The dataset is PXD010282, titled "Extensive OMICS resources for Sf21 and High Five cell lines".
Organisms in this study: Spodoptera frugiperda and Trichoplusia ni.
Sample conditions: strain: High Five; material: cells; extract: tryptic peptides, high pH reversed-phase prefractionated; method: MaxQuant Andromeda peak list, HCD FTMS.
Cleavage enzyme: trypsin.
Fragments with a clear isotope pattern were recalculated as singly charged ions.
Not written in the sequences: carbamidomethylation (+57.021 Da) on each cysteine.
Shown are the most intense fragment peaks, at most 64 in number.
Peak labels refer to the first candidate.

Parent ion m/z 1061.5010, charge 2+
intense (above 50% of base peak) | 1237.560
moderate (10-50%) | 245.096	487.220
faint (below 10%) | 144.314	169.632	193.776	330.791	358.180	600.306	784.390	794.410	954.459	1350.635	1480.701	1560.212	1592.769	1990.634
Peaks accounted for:
794.410 → y7
954.459 → y8
1237.560 → y11
1350.635 → y12
1592.769 → y14
245.096 → PM[+15.9949] internal
358.180 → IPM[+15.9949] internal
487.220 → PM[+15.9949]LE internal
600.306 → PM[+15.9949]LEI internal
Proposed sequence: DGIPM[+15.9949]LEIPGECPEAPQPR (0.90)
PTMs: oxidation on M5; Monoisotopic mass: 2120.9871 Da; Explained intensity: 86%; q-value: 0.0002; Stretches of unproven order: D1-M5, L6-E7, P9-E11, P13-R19